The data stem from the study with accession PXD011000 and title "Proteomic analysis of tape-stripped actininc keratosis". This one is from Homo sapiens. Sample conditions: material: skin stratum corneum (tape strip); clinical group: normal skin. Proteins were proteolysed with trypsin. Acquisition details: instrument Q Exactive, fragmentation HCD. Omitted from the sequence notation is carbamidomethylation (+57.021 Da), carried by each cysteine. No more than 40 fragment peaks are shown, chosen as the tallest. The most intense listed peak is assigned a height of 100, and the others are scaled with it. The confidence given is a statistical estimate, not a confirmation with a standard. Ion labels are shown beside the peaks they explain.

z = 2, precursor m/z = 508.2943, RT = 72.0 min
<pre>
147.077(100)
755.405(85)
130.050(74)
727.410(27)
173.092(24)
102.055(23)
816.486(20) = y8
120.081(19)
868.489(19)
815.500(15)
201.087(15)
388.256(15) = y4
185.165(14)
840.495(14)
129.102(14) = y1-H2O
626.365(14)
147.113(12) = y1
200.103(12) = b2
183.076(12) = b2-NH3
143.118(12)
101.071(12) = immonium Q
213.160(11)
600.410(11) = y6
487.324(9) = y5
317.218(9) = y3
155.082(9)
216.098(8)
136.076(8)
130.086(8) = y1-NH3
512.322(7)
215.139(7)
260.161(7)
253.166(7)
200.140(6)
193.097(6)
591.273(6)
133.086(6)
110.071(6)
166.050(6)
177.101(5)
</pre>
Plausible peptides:
1. AQSQ(deam)LVAGIK 65%
2. AQ(deam)SQLVAGIK 30%
These differ only in where the modification sits.
From protein: Cystatin-M (CST6, Q15828) | Residues: 77-86